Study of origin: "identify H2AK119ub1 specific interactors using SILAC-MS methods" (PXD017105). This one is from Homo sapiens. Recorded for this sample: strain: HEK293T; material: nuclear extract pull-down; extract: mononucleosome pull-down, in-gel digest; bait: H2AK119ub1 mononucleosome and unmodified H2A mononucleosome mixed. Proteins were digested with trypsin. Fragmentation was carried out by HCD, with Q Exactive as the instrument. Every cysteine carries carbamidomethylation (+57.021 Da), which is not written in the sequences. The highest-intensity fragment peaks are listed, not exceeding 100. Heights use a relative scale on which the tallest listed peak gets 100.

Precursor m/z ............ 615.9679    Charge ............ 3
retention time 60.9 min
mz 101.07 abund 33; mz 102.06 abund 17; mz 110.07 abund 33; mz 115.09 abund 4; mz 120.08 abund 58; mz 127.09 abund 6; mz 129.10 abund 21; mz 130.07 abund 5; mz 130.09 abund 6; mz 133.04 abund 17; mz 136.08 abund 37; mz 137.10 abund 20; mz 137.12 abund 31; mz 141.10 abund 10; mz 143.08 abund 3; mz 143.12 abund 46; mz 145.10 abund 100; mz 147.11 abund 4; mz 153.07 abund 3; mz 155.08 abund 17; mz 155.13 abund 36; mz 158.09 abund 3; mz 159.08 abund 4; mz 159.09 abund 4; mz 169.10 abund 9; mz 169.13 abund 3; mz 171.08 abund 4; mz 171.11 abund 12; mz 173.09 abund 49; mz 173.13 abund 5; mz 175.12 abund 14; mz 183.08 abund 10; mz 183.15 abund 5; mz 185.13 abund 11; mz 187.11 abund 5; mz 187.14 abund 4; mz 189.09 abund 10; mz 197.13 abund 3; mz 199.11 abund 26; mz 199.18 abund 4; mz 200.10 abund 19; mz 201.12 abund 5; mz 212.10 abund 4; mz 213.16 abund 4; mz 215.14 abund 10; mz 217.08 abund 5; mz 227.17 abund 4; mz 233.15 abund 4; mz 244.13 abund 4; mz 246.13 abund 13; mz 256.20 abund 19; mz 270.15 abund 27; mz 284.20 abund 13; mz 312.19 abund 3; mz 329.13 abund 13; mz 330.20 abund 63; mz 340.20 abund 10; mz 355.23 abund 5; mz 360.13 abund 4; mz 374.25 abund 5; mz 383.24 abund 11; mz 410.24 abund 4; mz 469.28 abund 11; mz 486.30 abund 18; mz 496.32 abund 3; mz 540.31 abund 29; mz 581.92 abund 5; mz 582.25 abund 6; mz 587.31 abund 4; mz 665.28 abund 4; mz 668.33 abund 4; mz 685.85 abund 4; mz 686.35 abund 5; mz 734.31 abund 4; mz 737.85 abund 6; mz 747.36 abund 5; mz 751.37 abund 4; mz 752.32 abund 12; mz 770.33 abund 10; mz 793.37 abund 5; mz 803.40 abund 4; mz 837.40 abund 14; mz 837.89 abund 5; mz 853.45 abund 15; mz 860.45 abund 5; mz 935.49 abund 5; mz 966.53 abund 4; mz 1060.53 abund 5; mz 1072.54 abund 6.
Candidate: TAAQCLEHYEFLLDK[Label:13C(6)15N(2)] [very high, 99%]
Elemental formula: C76[13C]6H124N18[15N]2O26S
Monoisotopic mass: 1844.8858 Da
Explained intensity: 45%
Source protein: Cell division cycle 5-like protein (CDC5L, Q99459)
Protein positions: 92-106
Taxon: Homo sapiens
Precursor neutral mass: 1844.882 Da
Residues the ladder does not order: T1-A2, C5-E7, Y9-F11
Marked peaks:
101.07  imm. Q
102.06  imm. E
110.07  imm. H
120.08  imm. F
133.04  imm. C(cam)
136.08  imm. Y
137.12  y_1-H2O
145.10  a_2
155.08  b_2-H2O
155.13  y_1
173.09  b_2
244.13  b_3
270.15  y_2
360.13  int AQC
383.24  y_3
496.32  y_4
737.85  y_11(2+)
793.37  y_12-NH3(2+)
837.40  y_13(2+)
837.89  b_14-NH3(2+)
935.49  y_7
1072.54  y_8